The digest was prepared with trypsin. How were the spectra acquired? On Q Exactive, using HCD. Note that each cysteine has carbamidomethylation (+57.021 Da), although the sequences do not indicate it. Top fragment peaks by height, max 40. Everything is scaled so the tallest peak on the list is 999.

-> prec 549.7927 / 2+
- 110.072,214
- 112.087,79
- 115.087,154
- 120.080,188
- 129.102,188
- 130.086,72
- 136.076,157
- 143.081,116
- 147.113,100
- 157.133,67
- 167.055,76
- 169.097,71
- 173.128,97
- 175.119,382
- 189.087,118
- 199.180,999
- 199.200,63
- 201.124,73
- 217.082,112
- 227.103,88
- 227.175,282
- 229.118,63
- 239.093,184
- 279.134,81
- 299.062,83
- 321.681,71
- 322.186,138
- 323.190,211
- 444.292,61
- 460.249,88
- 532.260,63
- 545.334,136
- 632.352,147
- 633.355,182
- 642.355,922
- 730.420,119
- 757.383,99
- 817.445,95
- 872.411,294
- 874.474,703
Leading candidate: IIDDPAEVAR - 70%
Precursor neutral mass: 1097.571 Da
Annotated peaks: a2 199.180; y6 642.355; y1 175.119; y8 872.411; b2 227.175; y7 757.383; imm R-NH3 112.087; internal-ID-CO 201.124; y6^2 321.681; internal-PA 169.097; internal-ID 229.118